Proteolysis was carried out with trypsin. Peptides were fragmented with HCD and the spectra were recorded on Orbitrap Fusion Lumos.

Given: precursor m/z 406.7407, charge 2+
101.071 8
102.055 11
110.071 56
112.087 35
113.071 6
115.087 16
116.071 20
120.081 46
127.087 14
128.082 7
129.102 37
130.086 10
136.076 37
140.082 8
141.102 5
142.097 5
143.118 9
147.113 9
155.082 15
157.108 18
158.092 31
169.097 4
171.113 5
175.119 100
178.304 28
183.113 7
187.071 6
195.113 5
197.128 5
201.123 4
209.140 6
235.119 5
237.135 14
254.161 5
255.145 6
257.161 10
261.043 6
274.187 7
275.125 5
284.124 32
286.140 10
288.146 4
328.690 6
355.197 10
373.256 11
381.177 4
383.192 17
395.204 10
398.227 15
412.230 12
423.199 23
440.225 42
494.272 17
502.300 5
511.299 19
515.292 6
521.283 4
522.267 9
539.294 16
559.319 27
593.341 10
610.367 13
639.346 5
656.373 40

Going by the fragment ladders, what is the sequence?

The neutral mass of the precursor (m/z 406.7407, 2+) is 811.467 Da.

Series: y; read from: C-terminus; start: water plus a proton (19.018):
y1 175.119: +156.101 = R
y2 274.187: +99.068 = V
y3 373.256: +99.069 = V
y4 502.300: +129.044 = E
Remainder from the last y ion to MH+: 310.17 = a gap, not read here

From the N-terminus, the b series, with one proton (1.007) as its origin:
b2 155.082: +154.075 = a mass that would fit G + P
b4 440.225: +285.143 = a mass that would fit E + R, or V + W
b5 539.294: +99.069 = V
Last b ion to whole peptide (MH+, less water): 255.17 = a mass that would fit R + V

Joining the ladders at b 155.082 and y 502.300: 156.10 = R

Putting the steps together: <gap 154.075>REVVR. This is not a full sequence.

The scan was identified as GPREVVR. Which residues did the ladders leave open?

154.075 = GP (calculated 154.074)
Total: 811.466 Da calculated, 811.467 Da from the precursor.

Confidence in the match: very high
Identified fragments:
| m/z | ion |
|---|---|
| 102.055 | imm E |
| 112.087 | imm R-NH3 |
| 127.087 | a2 |
| 155.082 | b2 |
| 157.108 | y1-H2O |
| 158.092 | y1-NH3 |
| 175.119 | y1 |
| 257.161 | y2-NH3 |
| 274.187 | y2 |
| 373.256 | y3 |
| 398.227 | precursor-NH3++ |
| 412.230 | a4 |
| 423.199 | b4-NH3 |
| 440.225 | b4 |
| 502.300 | y4 |
| 511.299 | a5 |
| 521.283 | b5-H2O |
| 522.267 | b5-NH3 |
| 539.294 | b5 |